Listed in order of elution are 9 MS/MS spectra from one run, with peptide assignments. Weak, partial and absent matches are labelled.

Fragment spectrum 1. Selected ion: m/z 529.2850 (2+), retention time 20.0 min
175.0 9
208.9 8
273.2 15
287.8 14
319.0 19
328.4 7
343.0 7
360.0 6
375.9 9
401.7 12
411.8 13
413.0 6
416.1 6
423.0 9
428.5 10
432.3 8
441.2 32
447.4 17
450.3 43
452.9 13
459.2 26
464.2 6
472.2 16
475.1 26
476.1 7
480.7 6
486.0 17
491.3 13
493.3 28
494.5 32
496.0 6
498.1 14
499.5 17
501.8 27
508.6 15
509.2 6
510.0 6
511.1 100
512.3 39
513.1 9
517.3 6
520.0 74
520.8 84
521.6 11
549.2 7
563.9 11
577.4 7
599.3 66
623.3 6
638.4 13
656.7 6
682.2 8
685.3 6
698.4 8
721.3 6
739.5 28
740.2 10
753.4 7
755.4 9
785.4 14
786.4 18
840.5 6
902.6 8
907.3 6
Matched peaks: y7 = 599.3 | y9 = 785.4 | y12++ = 486.0 | b4 = 273.2 | b6 = 459.2 | b11 = 840.5 | b6-H2O = 441.2 | p-H2O++ = 520.0
Matches:
- SGGASVPAAAAAK | 0.95
Mass error: -0.9 ppm

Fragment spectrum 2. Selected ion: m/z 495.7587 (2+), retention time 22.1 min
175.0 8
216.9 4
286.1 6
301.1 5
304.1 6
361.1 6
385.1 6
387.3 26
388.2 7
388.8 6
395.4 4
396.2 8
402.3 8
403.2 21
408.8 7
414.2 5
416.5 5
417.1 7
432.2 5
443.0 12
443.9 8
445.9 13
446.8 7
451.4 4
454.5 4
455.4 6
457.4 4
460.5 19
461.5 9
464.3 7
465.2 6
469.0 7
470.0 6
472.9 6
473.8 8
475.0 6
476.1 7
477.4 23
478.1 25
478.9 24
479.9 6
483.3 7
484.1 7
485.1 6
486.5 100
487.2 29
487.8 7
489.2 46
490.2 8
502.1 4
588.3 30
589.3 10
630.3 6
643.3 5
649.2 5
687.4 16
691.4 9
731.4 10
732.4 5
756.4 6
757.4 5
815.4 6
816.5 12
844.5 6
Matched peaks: y3 = 361.1 | y4 = 432.2 | y5 = 489.2 | y6 = 588.3 | y7 = 687.4 | y8 = 816.5 | b2 = 175.0 | b3 = 304.1 | b4 = 403.2 | b5 = 502.1 | b7 = 630.3 | b9 = 844.5 | y4-H2O = 414.2 | b3-H2O = 286.1 | b4-H2O = 385.1 | p-H2O++ = 486.5 | y5 iso1 = 490.2 | y6 iso1 = 589.3
Matches:
- SSEVVGADVK | 0.98
Mass error: -0.1 ppm

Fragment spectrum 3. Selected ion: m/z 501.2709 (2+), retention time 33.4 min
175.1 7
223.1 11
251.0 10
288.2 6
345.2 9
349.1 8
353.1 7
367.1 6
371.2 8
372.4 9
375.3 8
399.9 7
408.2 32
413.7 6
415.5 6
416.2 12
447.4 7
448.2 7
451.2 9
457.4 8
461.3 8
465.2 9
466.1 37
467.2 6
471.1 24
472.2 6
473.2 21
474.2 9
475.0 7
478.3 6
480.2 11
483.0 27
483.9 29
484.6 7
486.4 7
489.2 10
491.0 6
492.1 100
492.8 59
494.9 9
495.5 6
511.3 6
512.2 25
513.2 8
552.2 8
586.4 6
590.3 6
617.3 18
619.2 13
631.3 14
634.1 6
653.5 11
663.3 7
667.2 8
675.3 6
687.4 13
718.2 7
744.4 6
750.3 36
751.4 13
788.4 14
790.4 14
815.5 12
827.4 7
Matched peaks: none made
Matches: no reliable match

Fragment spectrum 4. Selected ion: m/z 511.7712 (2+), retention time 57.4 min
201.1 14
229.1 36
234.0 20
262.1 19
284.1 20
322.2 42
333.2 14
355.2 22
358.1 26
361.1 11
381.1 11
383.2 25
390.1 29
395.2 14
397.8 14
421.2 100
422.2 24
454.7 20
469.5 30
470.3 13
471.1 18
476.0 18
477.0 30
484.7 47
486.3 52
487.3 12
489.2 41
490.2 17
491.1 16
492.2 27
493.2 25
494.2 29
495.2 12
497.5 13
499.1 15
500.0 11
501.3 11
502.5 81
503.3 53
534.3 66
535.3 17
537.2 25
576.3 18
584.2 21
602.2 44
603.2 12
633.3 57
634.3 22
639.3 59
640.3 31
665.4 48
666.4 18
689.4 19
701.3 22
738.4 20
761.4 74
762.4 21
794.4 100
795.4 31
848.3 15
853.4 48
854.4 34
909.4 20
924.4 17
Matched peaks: y2 = 322.2 | y3 = 421.2 | y4 = 534.3 | y5 = 665.4 | y5++ = 333.2 | y6 = 794.4 | y6++ = 397.8 | y7 = 909.4 | b2 = 229.1 | b3 = 358.1 | b4 = 489.2 | b5 = 602.2 | b6 = 701.3 | b7 = 848.3 | b4-H2O = 471.1 | b5-H2O = 584.2 | a2 = 201.1 | p-H2O++ = 502.5 | y3 iso1 = 422.2 | b4 iso1 = 490.2 | y4 iso1 = 535.3 | b5 iso1 = 603.2 | y5 iso1 = 666.4 | y6 iso1 = 795.4
Matches:
- LDEMIVFR | 0.95
Mass error: +1.2 ppm

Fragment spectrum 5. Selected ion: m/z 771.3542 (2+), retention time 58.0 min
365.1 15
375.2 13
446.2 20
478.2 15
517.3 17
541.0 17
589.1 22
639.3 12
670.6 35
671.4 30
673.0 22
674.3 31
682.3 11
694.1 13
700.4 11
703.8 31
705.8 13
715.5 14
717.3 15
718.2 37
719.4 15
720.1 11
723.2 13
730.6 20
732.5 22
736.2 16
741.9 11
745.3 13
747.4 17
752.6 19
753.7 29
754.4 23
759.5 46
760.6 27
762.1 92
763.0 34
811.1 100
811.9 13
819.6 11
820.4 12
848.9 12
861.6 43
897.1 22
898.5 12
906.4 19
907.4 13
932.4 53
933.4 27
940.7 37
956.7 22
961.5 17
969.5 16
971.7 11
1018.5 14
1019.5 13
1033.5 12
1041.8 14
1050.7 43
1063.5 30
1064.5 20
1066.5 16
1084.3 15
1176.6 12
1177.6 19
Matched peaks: y3 = 375.2 | y7 = 759.5 | y8 = 906.4 | y9 = 1066.5 | b8 = 969.5 | y10-NH3 = 1177.6 | p-H2O++ = 762.1 | y7 iso1 = 760.6 | y8 iso1 = 907.4
Matches:
- EAFQC(+57.02)FGEVVEAR | 0.45

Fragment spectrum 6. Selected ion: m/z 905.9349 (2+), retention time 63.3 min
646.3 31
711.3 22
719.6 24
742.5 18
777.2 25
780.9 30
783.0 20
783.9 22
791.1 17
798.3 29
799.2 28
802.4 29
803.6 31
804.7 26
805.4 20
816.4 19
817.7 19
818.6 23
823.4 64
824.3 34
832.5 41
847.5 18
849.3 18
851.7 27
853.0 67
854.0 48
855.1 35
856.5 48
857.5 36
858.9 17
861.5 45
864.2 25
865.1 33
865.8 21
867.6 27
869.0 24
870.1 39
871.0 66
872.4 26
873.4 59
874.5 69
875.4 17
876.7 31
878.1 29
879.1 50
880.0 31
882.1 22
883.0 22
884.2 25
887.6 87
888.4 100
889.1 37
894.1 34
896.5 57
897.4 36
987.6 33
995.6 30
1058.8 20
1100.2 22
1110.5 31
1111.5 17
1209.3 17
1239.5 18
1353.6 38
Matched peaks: y6 = 646.3 | y8 = 832.5 | y9 = 995.6 | y10 = 1110.5 | y11 = 1239.5 | y12 = 1353.6 | y14++ = 783.9 | b7 = 816.4 | b7-H2O = 798.3 | y10 iso1 = 1111.5
Matches:
- LMNVNEDYGELSSIAR | 0.90
Mass error: -0.8 ppm

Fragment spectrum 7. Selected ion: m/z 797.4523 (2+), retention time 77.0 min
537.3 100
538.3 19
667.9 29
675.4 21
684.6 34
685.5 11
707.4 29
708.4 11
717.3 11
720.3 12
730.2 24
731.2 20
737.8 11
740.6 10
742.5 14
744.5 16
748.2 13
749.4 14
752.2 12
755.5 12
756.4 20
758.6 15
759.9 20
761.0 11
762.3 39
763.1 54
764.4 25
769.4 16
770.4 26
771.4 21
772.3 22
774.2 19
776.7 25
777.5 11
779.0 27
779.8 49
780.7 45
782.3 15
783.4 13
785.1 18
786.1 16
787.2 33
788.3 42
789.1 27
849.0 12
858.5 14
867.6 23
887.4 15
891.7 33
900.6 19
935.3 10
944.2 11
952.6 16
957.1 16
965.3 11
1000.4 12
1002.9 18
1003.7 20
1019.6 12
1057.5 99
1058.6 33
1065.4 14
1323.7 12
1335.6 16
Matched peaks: y5 = 537.3 | y7 = 707.4 | y13++ = 684.6 | b6 = 675.4 | b8 = 887.4 | b10 = 1057.5 | b7-H2O = 770.4 | y5 iso1 = 538.3 | y7 iso1 = 708.4 | b10 iso1 = 1058.6
Matches:
- LLGEFDLVGIPPAPR | 0.50

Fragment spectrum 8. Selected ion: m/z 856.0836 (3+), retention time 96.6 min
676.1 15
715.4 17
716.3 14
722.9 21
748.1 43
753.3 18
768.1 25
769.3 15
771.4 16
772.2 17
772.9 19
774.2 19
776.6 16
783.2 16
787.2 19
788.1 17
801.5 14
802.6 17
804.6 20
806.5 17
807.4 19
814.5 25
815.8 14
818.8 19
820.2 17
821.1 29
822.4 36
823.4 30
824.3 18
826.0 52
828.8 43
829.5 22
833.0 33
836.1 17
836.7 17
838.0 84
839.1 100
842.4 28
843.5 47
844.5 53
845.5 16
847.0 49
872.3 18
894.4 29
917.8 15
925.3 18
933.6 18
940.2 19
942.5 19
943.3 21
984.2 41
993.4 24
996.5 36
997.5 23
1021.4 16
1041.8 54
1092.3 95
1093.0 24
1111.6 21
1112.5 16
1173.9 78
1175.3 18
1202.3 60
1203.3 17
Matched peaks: y8 = 894.4 | y13++ = 748.1 | y16++ = 933.6 | y17++ = 984.2 | y18++ = 1041.8 | y19++ = 1092.3 | y20++ = 1173.9 | y21++ = 1202.3 | b8 = 943.3 | b15++ = 872.3 | y9 or b17-H2O++ = 993.4
Matches:
- YGYTDTLEEPKEFVAFLMDGLK | 0.98
Mass error: -2.3 ppm

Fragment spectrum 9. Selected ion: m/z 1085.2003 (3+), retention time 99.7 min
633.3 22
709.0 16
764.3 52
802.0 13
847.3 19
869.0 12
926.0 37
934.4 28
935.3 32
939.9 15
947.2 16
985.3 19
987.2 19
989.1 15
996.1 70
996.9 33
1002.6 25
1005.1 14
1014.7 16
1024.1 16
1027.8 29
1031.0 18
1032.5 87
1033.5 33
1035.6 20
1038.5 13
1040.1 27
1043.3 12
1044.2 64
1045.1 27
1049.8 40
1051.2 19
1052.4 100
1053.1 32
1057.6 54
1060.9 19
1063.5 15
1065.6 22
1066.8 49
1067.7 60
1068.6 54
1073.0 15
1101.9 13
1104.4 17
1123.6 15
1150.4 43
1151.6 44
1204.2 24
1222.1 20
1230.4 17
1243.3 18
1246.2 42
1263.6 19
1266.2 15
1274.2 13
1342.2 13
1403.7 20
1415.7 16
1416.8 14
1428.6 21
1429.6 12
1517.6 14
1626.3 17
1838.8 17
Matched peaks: y5 = 633.3 | y6 = 764.3 | y9 = 1063.5 | y10 = 1150.4 | y11 = 1263.6 | y15++ = 869.0 | y16++ = 926.0 | y22++ = 1204.2 | b8 = 847.3 | b11 = 1104.4 | b14 = 1403.7 | b19++ = 996.1 | b20++ = 1052.4 | y8 or b9 = 934.4 | b22-H2O++ or y21-H2O++ = 1151.6
Matches:
- LAGFTPFLSAVDALNQC(+57.02)NAISEGIMTDELR | 0.90
Mass error: -0.1 ppm

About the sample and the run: enzyme=trypsin. Ions fragmented via CID. Expect fragment mass errors of up to 0.5 m/z.